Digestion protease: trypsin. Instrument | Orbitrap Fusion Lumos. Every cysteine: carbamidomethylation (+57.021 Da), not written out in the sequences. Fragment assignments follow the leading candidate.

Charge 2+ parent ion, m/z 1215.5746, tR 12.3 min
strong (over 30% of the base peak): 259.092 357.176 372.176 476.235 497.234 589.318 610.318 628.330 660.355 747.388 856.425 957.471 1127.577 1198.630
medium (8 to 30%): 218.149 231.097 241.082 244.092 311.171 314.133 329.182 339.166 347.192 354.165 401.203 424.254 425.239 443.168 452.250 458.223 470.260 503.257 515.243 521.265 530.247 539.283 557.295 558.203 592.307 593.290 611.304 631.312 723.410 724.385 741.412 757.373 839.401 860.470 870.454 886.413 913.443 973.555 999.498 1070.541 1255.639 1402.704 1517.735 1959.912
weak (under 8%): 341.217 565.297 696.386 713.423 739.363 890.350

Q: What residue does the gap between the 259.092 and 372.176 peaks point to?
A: Taking the difference yields 113.084, in agreement with leucine or isoleucine (L/I), residue mass 113.084.

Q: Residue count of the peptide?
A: 23 residues.

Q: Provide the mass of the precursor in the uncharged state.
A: The neutral mass is 2429.135 Da, from (m/z − 1.00728) × 2.

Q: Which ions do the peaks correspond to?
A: 503.26 y5 | 631.31 y6 +Q | 856.43 y9 +PGA | 957.47 y10 +T | 1127.58 y12 +GI | 1255.64 y13 +Q | 628.33 y13++ | 1402.70 y14 +F | 1517.74 y15 +D | 1959.91 y19 | 259.09 b2 +EE | 372.18 b3 +L | 839.40 y9-NH3 | 241.08 b2-H2O | 354.17 b3-H2O | 231.10 a2 | 314.13 int PSE | 558.20 int PSEED

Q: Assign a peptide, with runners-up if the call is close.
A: EELVPSEEDFQGITPGAQGPSSR, 99%